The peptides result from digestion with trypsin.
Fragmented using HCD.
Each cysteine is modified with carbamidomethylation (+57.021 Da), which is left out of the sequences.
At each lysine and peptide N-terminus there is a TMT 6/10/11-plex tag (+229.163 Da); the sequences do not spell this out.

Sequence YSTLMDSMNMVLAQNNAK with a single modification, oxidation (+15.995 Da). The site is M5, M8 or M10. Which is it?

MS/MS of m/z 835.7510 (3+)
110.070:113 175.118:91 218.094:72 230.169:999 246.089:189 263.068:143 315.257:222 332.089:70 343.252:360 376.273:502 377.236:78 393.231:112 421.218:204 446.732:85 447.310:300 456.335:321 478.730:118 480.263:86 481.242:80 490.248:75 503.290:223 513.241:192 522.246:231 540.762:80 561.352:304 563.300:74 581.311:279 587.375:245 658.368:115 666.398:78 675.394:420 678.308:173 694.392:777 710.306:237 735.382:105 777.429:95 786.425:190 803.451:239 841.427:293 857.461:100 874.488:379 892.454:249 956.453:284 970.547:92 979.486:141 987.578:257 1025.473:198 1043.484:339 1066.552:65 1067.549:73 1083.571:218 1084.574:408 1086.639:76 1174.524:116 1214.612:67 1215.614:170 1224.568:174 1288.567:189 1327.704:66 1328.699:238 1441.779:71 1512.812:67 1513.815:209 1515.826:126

Localization to M5 is in line with b(5) at 841.427, b(6) at 956.453 and b(7) at 1043.484; localization to M8 is not. Agreement with b(5) at 841.427, b(6) at 956.453 and b(7) at 1043.484 is found for M5 but not for M10. The peptide is YSTLM[Oxidation]DSMNMVLAQNNAK, with the modification on M5.

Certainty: near certain
Assigned peaks:
y(1) +K	376.273
y(2) +A	447.310
y(3) +N	561.352
y(4) +N	675.394
y(5) +Q	803.451
y(6) +A	874.488
y(7) +L	987.578
y(8) +V	1086.639
b(1) +Y	393.231
b(2) +S	480.263
b(3) +T	581.311
b(4) +L	694.392
b(5) +M[Oxidation]	841.427
b(6) +D	956.453
b(7) +S	1043.484
b(8) +M	1174.524
b(9) +N	1288.567
y(4)-NH3	658.368
y(5)-NH3	786.425
y(6)-NH3	857.461
y(7)-NH3	970.547
b(3)-H2O	563.300
b(5)-CH4SO	777.429
b(6)-CH4SO	892.454
b(7)-CH4SO	979.486
b(7)-H2O	1025.473
b(9)-CH4SO	1224.568
a(4)	666.398
MN-CO internal	218.094
MN internal	246.089
M[Oxidation]D internal	263.068
cleaved tag	230.169